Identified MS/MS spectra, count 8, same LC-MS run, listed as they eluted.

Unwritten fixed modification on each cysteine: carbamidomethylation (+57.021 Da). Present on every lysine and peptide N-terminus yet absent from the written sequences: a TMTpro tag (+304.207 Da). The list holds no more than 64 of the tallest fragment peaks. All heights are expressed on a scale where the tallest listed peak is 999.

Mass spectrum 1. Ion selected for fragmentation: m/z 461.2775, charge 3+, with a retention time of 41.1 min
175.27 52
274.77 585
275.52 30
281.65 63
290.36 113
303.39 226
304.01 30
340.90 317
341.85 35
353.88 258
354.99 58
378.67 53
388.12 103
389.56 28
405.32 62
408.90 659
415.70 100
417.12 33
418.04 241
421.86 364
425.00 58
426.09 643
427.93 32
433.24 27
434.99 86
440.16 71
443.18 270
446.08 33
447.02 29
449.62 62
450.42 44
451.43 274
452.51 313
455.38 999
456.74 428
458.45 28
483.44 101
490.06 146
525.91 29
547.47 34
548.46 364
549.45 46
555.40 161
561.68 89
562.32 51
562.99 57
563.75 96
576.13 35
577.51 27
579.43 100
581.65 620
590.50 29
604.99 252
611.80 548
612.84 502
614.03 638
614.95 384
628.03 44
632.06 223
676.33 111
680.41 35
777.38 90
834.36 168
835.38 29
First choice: ELETGPK, good
Explained intensity: 29%; Measured neutral mass: 1380.811 Da; Stretches of unproven order: E1-L2
Matched peaks: 303.39 -> y3 2+; 353.88 -> y4 2+; 408.90 -> b5-H2O 2+; 418.04 -> b5 2+ or y5 2+; 451.43 -> y1; 455.38 -> p-H2O 3+; 547.47 -> b2; 548.46 -> y2; 549.45 -> y2 isotope; 676.33 -> b3; 777.38 -> b4; 834.36 -> b5

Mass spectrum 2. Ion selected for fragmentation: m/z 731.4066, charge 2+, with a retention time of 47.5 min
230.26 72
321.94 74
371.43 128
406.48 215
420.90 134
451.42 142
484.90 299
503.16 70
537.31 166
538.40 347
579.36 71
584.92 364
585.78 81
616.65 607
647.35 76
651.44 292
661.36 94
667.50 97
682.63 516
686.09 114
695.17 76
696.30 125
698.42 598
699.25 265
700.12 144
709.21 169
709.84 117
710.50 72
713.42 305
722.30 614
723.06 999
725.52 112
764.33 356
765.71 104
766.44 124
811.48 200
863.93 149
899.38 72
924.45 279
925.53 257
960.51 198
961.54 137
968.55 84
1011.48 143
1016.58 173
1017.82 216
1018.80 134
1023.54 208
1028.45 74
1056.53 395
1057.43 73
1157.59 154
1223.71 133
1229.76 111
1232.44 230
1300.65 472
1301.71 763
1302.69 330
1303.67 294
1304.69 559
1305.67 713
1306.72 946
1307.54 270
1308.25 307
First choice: TMNLCSK, firm
Explained intensity: 27%; Measured neutral mass: 1460.799 Da; Stretches of unproven order: none
Matched peaks: 406.48 -> y4 2+ or b1; 451.42 -> y1; 537.31 -> b2; 538.40 -> y2; 651.44 -> b3; 698.42 -> y3; 699.25 -> y3 isotope; 722.30 -> p-H2O 2+; 764.33 -> b4; 811.48 -> y4; 924.45 -> b5; 925.53 -> y5; 1011.48 -> b6; 1056.53 -> y6; 1057.43 -> y6 isotope

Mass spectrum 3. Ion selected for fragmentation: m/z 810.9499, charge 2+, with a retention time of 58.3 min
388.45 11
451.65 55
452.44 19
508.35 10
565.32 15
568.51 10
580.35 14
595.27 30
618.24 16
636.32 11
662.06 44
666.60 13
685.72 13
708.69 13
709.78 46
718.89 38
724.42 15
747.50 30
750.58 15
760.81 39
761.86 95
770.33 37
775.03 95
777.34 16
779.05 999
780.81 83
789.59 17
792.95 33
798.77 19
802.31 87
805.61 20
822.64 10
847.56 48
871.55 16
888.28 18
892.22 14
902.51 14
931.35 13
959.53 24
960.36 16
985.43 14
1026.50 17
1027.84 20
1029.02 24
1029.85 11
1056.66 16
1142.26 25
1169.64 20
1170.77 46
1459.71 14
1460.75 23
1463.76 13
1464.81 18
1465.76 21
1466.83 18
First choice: M(ox)LANFESGK, good
Explained intensity: 8%; Measured neutral mass: 1619.885 Da; Stretches of unproven order: L2-E6, S7-G8
Matched peaks: 595.27 -> y3; 802.31 -> p-H2O 2+; 1169.64 -> y8; 1170.77 -> b8

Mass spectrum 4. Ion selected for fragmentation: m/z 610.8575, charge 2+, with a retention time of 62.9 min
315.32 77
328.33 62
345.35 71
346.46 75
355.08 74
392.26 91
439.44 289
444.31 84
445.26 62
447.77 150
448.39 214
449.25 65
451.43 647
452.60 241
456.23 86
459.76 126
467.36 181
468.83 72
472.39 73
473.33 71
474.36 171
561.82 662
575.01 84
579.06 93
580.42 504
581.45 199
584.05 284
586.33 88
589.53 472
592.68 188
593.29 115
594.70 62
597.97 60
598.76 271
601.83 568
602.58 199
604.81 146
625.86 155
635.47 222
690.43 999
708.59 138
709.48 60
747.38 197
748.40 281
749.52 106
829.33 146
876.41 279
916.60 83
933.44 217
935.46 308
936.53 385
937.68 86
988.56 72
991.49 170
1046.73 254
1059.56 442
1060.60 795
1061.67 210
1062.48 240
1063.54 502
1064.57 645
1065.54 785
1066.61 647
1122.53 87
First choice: SGWIQGLR, good
Explained intensity: 16%; Measured neutral mass: 1219.700 Da; Stretches of unproven order: G2-W3
Matched peaks: 328.33 -> y3-NH3; 345.35 -> y3; 392.26 -> b1; 456.23 -> y4-NH3; 586.33 -> y5; 601.83 -> p-H2O 2+; 635.47 -> b3; 748.40 -> b4; 749.52 -> b4 isotope; 829.33 -> y7; 876.41 -> b5; 916.60 -> b6-NH3; 933.44 -> b6; 1046.73 -> b7

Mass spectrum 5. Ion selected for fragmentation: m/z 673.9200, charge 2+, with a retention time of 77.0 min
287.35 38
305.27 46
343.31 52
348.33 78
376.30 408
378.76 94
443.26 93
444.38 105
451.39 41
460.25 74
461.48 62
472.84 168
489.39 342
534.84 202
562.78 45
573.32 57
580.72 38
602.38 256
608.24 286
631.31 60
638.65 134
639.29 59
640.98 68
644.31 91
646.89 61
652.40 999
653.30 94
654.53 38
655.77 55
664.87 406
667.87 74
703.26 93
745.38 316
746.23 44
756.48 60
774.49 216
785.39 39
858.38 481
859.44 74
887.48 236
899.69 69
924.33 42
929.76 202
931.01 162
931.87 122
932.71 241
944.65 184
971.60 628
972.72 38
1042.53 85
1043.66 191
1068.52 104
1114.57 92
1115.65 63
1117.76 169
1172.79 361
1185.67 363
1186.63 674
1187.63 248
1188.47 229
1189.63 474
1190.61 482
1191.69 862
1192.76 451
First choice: AIITALGVER, firm
Explained intensity: 37%; Measured neutral mass: 1345.825 Da; Stretches of unproven order: none
Matched peaks: 348.33 -> a1; 376.30 -> b1; 443.26 -> y4-NH3; 460.25 -> y4; 489.39 -> b2; 573.32 -> y5; 602.38 -> b3; 644.31 -> y6; 664.87 -> p-H2O 2+; 703.26 -> b4; 745.38 -> y7; 746.23 -> y7 isotope; 756.48 -> b5-H2O; 774.49 -> b5; 858.38 -> y8; 859.44 -> y8 isotope; 887.48 -> b6; 944.65 -> b7; 971.60 -> y9; 972.72 -> y9 isotope; 1043.66 -> b8; 1172.79 -> b9

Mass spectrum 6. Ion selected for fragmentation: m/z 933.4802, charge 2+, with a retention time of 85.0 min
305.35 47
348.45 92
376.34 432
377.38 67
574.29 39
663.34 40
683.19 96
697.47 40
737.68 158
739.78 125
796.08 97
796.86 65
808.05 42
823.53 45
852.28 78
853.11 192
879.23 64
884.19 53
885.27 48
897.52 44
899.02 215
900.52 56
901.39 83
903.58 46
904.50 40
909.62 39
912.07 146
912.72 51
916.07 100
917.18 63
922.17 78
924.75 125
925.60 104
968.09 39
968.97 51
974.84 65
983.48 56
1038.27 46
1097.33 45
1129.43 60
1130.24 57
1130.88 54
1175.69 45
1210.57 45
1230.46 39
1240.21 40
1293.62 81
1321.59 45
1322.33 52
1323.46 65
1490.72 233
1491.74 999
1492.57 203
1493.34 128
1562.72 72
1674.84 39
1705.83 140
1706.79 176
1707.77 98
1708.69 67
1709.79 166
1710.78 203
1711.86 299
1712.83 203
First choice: APTYFCGQTLTFR, good
Explained intensity: 19%; Measured neutral mass: 1864.946 Da; Stretches of unproven order: F5-R13
Matched peaks: 305.35 -> y2-NH3; 348.45 -> a1; 376.34 -> b1; 377.38 -> b1 isotope; 574.29 -> b3; 697.47 -> y11 2+; 737.68 -> b4; 924.75 -> p-H2O 2+; 1129.43 -> y9; 1490.72 -> y12; 1674.84 -> b12-NH3

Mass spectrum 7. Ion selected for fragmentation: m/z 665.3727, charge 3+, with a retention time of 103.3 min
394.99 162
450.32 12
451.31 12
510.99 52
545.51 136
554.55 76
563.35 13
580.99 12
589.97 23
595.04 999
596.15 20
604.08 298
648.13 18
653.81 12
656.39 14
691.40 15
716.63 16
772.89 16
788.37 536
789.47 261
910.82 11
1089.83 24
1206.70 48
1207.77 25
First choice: LTFPEQSVPGALQFR, good
Explained intensity: 93%; Measured neutral mass: 1993.096 Da; Stretches of unproven order: L1-Q6, G10-A11, L12-R15
Matched peaks: 394.99 -> y7 2+; 510.99 -> b6 2+; 545.51 -> b7-H2O 2+; 554.55 -> b7 2+; 563.35 -> y4; 595.04 -> b8-H2O 2+; 604.08 -> b8 2+; 691.40 -> y6; 788.37 -> y7; 789.47 -> y7 isotope; 1206.70 -> b8; 1207.77 -> b8 isotope

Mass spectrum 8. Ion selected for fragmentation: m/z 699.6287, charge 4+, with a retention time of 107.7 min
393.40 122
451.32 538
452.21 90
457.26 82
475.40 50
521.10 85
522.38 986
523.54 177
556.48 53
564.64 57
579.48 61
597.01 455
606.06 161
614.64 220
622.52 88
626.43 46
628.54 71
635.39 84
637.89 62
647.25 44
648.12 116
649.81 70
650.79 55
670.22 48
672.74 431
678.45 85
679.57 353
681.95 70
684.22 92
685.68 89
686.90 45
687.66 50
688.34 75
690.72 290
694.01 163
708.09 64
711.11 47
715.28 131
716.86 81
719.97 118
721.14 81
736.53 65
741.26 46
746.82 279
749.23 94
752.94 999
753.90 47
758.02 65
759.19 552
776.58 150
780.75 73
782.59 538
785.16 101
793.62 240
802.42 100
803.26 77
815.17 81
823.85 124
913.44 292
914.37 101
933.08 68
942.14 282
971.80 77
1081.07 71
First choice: GYFIQPTVFGDVQDGMTIAK, good
Explained intensity: 33%; Measured neutral mass: 2794.486 Da; Stretches of unproven order: G1-Q5, P6-V8, D11-V12, Q13-M16
Matched peaks: 451.32 -> y1; 452.21 -> y1 isotope; 522.38 -> y2; 523.54 -> y2 isotope; 635.39 -> y3; 679.57 -> b9 2+; 708.09 -> b10 2+; 719.97 -> y11 2+; 736.53 -> y4; 793.62 -> y12 2+; 815.17 -> b12 2+; 913.44 -> b5; 914.37 -> b5 isotope; 942.14 -> y15 2+; 1081.07 -> b17 2+

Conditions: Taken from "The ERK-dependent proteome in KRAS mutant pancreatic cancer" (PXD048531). Sample origin: Homo sapiens. The study maps ERK-dependent protein and phosphosite changes in KRAS mutant pancreatic cancer cell lines treated with the selective ERK1/2 inhibitor SCH772984 or DMSO for 1 and 24 h. Each cell line forms one TMTpro 16-plex set (quadruplicates per condition and time), fractionated by high-pH reversed phase and analysed for global proteome and Fe-NTA/TiO2-enriched phosphoproteome. Digested with trypsin. These are CID spectra acquired on Orbitrap Fusion Lumos. Fragment m/z values are accurate only to about 0.5.